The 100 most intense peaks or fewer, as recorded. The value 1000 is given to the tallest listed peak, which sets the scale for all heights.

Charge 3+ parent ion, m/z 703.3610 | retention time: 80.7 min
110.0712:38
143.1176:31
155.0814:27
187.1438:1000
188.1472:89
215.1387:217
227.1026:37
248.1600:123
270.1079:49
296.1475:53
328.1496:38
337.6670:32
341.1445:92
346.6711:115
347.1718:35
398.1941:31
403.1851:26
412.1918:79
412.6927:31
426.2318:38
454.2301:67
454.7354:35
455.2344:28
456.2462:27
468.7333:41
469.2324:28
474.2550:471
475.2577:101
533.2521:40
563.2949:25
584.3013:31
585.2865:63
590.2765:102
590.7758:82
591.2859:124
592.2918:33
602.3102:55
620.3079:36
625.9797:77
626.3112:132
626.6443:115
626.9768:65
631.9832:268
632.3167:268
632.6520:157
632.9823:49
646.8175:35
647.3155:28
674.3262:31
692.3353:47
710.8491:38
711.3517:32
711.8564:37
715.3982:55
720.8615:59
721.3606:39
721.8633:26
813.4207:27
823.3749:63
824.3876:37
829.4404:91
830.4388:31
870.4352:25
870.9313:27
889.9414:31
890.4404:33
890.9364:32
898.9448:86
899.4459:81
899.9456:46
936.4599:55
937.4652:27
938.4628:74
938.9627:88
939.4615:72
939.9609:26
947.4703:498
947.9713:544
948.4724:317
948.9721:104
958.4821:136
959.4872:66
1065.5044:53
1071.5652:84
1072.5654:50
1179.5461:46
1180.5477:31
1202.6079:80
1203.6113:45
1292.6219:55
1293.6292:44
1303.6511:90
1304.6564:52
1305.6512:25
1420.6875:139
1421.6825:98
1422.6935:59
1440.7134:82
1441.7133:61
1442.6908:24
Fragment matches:
- H immonium, 110.0712
- internal-PG, 155.0814
- a2+, 187.1438
- a2+ iso1, 188.1472
- b2+, 215.1387
- internal-PE, 227.1026
- y2+, 248.1600
- internal-PGD, 270.1079
- internal-PET, 328.1496
- internal-PGDA, 341.1445
- internal-PGDAI, 454.2301
- internal-PGDAI iso1, 455.2344
- y4-H2O+, 456.2462
- y4+, 474.2550
- y4+ iso1, 475.2577
- y5-H2O+, 584.3013
- y5-NH3+, 585.2865
- internal-PGDAIH, 591.2859
- internal-PGDAIH iso1, 592.2918
- y5+, 602.3102
- y17+++, 631.9832
- y17+++ iso1, 632.3167
- y17+++ iso2, 632.6520
- y17+++ iso3, 632.9823
- y6+, 715.3982
- y12++, 720.8615
- y12++ iso1, 721.3606
- y12++ iso2, 721.8633
- y7+, 829.4404
- y7+ iso1, 830.4388
- y15++, 870.4352
- y15++ iso1, 870.9313
- y16-H2O++, 889.9414
- y16-H2O++ iso1, 890.4404
- y16-H2O++ iso2, 890.9364
- y16++, 898.9448
- y16++ iso1, 899.4459
- y16++ iso2, 899.9456
- y17-H2O++, 938.4628
- y17-H2O++ iso1, 938.9627
- y17-H2O++ iso2, 939.4615
- y17-H2O++ iso3, 939.9609
- y17++, 947.4703
- y17++ iso1, 947.9713
- y17++ iso2, 948.4724
- y17++ iso3, 948.9721
- y8+, 958.4821
- y8+ iso1, 959.4872
- y9+, 1071.5652
- y9+ iso1, 1072.5654
- y10+, 1202.6079
- y10+ iso1, 1203.6113
- y11+, 1303.6511
- y11+ iso1, 1304.6564
- y11+ iso2, 1305.6512
- y12+, 1440.7134
- y12+ iso1, 1441.7133
Top hit: TLPGDAIHTMIENLQPETK [0.99]
Mods: none
Calculated mass: 2107.0620 Da
Error: -0.4 ppm
Explained intensity: 75%
Backbone bonds with an ion: 13 of 18
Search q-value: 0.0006
From protein: Collagen type XII alpha 1 chain (Col12a1, A0A0G2KAJ7)
Protein positions: 952-970
Order taken from the database: T1-L2, D5-I7, P16-E17, T18-K19

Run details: Taxonomy: Rattus norvegicus. The study profiles the proteins in two decellularized rat-derived scaffolds to judge their capacity to induce vascular regeneration as vascular grafts. It compares a decellularized polycaprolactone fiber skeleton reinforced biotube with decellularized thoracic artery using label-free proteomics. Decellularized scaffolds trypsin-digested; peptides separated on EASY-nLC 1000 nano-UHPLC, NSI ionization, analysed label-free (4D) on Orbitrap Exploris 480. The sample: material: decellularized polycaprolactone fiber reinforced biotube. For digestion, trypsin was used. Frag. method: HCD.